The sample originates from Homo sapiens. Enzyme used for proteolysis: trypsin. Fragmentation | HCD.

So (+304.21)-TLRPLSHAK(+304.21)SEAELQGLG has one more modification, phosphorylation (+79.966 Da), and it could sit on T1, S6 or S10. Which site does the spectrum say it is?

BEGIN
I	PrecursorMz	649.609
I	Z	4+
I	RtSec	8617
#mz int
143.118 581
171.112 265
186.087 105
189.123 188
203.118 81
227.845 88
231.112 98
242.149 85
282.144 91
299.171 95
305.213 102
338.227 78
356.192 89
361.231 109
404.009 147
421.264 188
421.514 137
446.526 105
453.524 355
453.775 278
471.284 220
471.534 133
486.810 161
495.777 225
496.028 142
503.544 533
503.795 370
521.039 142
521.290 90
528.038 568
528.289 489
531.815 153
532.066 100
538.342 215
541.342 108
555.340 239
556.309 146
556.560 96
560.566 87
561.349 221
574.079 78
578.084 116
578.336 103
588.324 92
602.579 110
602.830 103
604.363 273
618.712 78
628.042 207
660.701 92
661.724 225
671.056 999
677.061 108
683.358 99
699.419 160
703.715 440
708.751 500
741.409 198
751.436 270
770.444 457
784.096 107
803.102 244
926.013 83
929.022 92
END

S10 is the modified position, so the peptide reads (+304.21)-TLRPLSHAK(+304.21)S(+79.97)EAELQGLG. With the modification on S10 there is a fit to b6(2+) at 486.810, b9(3+) at 538.342 and b7(2+) at 555.340; with it on S6 there is not. A fit to b6(2+) at 486.810, b9(3+) at 538.342 and b7(2+) at 555.340 is obtained with S10 and not with T1.

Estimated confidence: 95%
Assigned peaks: 171.11 (y2-H2O) | 189.12 (y2) | 305.21 (whole tag) | 338.23 (b3(2+)) | 356.19 (y4-H2O) | 486.81 (b6(2+)) | 538.34 (b9(3+)) | 555.34 (b7(2+)) | 660.70 (b12(3+)) | 703.72 (b13(3+)) | 741.41 (b14(3+)) | 784.10 (b15(3+)) | 803.10 (b16(3+))